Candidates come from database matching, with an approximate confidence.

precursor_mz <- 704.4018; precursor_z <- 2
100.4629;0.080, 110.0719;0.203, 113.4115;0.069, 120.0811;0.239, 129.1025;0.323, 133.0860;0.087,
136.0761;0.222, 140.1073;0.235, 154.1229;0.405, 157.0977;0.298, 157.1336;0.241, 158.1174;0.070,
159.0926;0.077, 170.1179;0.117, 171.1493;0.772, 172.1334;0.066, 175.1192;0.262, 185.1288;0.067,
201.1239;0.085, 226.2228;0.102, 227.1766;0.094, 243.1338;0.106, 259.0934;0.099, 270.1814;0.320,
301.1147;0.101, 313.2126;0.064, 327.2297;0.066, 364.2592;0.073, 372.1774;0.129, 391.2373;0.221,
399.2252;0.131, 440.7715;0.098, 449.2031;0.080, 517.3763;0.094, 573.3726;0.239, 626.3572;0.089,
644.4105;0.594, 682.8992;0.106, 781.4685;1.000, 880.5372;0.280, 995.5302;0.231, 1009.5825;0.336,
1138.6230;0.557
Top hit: [Carbamyl]-LIEEVHAVVTVR [fairly high]
Modifications: carbamylation on the N-terminus
Chemical formula: C62H106N18O19
Explained intensity: 59%
Backbone bonds with an ion: 8 of 11
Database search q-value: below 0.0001
Species: Mus musculus
Fragment matches: 175.12 y1; 573.37 y5; 644.41 y6; 781.47 y7; 391.24 y7(2+); 880.54 y8; 440.77 y8(2+); 1009.58 y9; 1138.62 y10; 626.36 y11(2+); 157.10 b1; 270.18 b2; 399.23 b3; 129.10 a1; 201.12 VT internal; 243.13 IE internal; 259.09 EE internal; 372.18 IEE internal; 110.07 H immonium

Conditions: The sample under study is from Mus musculus. Cleaved with trypsin. Acquired with HCD fragmentation.